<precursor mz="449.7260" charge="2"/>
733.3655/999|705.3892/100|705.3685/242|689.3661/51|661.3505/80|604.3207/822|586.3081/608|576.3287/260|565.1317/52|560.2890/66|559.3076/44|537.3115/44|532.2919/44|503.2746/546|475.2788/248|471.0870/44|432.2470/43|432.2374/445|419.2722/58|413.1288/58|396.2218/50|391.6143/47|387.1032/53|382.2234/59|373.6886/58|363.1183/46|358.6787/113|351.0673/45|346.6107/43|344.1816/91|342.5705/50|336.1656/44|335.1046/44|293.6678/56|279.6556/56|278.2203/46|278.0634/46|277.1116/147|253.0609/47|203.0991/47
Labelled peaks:
  432.24 b_4
  503.27 b_5
  604.32 b_6
  733.37 b_7
  586.31 b_6-H2O
  358.68 b_7-NH3^2
  475.28 a_5
  576.33 a_6
  705.37 a_7
Peptide matches:
1. RGFAATEF (confidence 0.95)
Mods: none | Theoretical neutral mass: 897.4345 Da | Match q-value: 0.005 | From protein: MKIAA4127 protein (Bltp3a, Q570Z6)

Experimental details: Organism of origin: Mus musculus. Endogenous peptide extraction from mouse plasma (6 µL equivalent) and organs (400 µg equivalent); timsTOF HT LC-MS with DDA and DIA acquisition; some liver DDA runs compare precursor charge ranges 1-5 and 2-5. Peptides analyzed as is, no protease digest. Acquisition instrument: timsTOF HT.